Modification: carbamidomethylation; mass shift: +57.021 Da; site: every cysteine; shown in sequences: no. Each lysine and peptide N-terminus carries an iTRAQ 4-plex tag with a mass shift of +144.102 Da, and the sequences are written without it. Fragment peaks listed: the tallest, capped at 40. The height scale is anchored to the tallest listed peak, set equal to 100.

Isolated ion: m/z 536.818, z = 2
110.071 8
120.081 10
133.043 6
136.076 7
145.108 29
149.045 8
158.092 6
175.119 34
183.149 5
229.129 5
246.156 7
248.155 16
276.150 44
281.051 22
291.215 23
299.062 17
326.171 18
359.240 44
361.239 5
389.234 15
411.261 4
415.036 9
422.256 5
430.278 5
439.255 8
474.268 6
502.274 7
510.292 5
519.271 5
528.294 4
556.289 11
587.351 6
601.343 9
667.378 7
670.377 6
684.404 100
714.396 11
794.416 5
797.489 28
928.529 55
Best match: MIPLDLAR
Match probability: 99%
Also possible: -
PTMs: only the fixed ones | Cleavages seen: 7 of 7 | From protein: Golgi associated RAB2 interactor family member 5B (Garin5b, L7N480) | Species: Mus musculus | Observed mass: 1071.621 Da | Order taken from the database: none
Fragment ions: 145.11 tag ion, 158.09 y1-NH3, 175.12 y1, 229.13 y2-NH3, 246.16 y2, 248.16 a1, 276.15 b1, 326.17 int. PLD, 359.24 y3, 361.24 a2, 389.23 b2, 439.26 int. IPLD, 474.27 y4, 510.29 int. PLDLA, 587.35 y5, 667.38 y6-NH3, 684.40 y6, 714.40 b5, 797.49 y7

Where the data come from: This one is from Mus musculus. Experimental condition: material: sperm; itraq mix: Cmtm4 knockout and wild type. Protein cleavage by trypsin. Which instrument? Q Exactive.